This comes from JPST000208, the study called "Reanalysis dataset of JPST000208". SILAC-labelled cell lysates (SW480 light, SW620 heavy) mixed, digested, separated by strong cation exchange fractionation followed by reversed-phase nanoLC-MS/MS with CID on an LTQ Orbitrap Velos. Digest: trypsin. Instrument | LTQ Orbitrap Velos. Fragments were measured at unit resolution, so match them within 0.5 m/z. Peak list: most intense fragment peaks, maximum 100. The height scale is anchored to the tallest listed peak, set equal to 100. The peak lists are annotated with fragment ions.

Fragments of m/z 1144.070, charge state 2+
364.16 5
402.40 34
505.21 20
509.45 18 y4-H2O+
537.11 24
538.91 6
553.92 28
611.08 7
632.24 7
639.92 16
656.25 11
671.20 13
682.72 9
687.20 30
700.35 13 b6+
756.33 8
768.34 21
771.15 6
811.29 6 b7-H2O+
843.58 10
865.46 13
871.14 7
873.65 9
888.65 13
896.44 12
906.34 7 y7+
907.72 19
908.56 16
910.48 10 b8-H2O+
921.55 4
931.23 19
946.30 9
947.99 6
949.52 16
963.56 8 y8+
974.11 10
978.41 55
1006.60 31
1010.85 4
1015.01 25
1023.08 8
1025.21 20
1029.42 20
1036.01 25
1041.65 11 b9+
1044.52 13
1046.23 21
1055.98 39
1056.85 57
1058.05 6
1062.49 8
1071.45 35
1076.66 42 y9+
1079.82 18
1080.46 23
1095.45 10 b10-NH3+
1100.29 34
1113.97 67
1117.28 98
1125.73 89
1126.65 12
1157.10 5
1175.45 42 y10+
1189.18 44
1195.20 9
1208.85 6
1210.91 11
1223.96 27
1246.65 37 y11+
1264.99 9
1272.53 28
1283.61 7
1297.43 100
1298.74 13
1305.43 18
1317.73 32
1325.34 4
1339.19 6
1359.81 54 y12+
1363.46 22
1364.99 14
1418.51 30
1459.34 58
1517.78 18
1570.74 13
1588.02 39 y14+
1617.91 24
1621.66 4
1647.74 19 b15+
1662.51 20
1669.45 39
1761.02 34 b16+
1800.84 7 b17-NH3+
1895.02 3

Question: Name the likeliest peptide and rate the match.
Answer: [-17.0265]-QGC[+57.0215]KNEEVLAVLGHELGHWK (confidence 99%)